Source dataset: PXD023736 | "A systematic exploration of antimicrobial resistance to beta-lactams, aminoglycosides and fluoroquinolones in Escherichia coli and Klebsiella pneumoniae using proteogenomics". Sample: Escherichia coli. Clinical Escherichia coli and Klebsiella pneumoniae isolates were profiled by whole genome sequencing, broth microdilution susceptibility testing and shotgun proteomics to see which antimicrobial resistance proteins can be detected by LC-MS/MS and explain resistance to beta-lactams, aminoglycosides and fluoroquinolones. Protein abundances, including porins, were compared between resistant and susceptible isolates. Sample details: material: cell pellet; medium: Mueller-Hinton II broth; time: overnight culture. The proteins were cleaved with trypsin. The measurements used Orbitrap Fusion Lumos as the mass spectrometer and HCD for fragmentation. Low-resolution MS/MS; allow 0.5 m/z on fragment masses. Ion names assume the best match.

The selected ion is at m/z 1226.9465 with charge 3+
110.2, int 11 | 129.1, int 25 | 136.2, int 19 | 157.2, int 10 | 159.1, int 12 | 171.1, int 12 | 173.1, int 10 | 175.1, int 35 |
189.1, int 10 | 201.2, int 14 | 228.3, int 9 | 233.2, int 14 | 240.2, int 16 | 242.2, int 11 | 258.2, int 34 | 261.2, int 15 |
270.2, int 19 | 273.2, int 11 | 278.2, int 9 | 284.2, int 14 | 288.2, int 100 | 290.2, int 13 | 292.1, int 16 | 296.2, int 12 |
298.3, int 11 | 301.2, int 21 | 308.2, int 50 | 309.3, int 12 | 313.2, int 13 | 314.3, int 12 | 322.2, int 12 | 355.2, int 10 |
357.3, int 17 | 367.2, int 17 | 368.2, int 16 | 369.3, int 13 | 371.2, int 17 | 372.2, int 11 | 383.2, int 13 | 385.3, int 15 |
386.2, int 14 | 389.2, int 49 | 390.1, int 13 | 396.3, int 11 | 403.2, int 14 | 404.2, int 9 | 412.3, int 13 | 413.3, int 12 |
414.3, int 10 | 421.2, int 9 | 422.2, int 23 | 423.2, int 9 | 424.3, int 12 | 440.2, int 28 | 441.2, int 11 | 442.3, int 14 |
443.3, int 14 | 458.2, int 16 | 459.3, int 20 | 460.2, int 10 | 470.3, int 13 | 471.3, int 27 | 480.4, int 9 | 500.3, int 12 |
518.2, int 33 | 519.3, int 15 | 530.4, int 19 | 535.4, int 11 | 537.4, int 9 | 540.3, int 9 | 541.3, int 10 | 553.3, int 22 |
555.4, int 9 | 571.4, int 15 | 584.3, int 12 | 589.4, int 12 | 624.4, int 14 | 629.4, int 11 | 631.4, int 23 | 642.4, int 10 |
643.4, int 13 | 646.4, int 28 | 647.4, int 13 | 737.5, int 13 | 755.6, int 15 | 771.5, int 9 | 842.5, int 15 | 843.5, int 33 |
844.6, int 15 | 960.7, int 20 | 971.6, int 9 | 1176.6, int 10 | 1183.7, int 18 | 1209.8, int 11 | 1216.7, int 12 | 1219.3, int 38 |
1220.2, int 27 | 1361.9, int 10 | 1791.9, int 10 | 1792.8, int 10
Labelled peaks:
- 110.2: immonium H
- 136.2: immonium Y
- 157.2: y1-H2O
- 171.1: b2-H2O
- 175.1: y1
- 189.1: b2
- 258.2: b3-H2O
- 322.2: y2
- 371.2: b4-H2O
- 389.2: b4
- 390.1: b4 isotope
- 442.3: y3-NH3
- 458.2: b5-H2O
- 459.3: y3
- 530.4: y4
- 571.4: b6-H2O
- 589.4: b6
- 643.4: y5
- 771.5: y6
- 842.5: y7
- 960.7: y16(2+)
- 971.6: y8
- 1216.7: y10
- 1219.3: y20(2+)
- 1361.9: y23(2+)
- 1791.9: y15
- 1792.8: y15 isotope
Best match: TSSLSILAIAGVEPYQEKPGEEYMNEAQLAHFR
Posterior probability: 98%
Modifications: none
Formula: C163H252N42O53S
Matched intensity: 28%
Bonds covered: 16 of 32
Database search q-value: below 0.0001
Protein's organism: Escherichia coli
Precursor neutral mass: 3677.818 Da
Residues whose order the peaks leave open: T1-S2, S3-L4, S5-I6, L7-A10, G11-E13, P14-E17, P19-Y23, M24-N25